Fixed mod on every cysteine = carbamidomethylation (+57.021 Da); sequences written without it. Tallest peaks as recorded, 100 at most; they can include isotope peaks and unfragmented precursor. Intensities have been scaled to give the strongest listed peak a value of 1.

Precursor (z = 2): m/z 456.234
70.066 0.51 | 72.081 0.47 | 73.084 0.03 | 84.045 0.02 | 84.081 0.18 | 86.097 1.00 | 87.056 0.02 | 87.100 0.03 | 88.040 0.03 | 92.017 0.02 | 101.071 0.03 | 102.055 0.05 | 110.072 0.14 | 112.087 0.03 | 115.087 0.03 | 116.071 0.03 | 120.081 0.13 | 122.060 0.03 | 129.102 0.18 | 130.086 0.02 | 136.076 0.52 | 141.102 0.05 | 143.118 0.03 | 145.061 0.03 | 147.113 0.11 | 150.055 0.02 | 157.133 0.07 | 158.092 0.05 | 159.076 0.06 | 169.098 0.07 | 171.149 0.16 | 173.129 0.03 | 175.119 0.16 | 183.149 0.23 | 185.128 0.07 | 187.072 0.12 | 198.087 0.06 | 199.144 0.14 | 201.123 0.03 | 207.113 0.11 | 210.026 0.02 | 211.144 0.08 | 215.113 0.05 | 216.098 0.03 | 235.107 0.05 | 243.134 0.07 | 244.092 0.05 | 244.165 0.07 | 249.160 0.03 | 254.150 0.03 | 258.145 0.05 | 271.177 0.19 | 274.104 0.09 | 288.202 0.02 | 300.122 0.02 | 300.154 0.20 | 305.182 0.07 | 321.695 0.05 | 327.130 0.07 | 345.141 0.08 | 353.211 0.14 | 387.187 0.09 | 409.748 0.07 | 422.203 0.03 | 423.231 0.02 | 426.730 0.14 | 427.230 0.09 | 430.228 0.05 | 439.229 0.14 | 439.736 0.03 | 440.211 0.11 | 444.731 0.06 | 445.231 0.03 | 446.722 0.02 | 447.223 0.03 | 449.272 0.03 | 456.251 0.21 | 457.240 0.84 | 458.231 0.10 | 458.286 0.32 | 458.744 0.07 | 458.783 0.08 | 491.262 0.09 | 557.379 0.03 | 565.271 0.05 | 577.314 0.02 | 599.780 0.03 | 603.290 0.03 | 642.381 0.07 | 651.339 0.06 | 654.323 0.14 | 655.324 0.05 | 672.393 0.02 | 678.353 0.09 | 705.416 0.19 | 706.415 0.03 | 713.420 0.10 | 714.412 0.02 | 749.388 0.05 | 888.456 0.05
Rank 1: SGLYWSAK
Posterior probability: 99%
Alternative assignments: none
Formula: C43H62N10O12
Share of listed intensity explained: 24%
Bond coverage: 5 of 7
Protein: NADP-specific glutamate dehydrogenase (gdhA, P54386)
Order not fixed by the main ion series: S1-G2, S6-A7
Fragment assignments: 84.081: immonium K-NH3; 86.097: immonium L/I; 87.100: immonium L/I iso1; 129.102: y1-H2O; 130.086: y1-NH3; 136.076: immonium Y; 145.061: b2; 147.113: y1; 201.123: y2-NH3; 258.145: b3; 305.182: y3; 491.262: y4; 654.323: y5; 655.324: y5 iso1

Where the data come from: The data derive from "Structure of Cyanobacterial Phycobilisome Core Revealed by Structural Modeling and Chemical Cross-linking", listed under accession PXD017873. Sample origin: Synechocystis sp. PCC 6803 substr. GT-S. Experimental condition: treatment: BS3 chemical cross-linking. The proteins underwent trypsin digestion. Spectrometer: Q Exactive HF.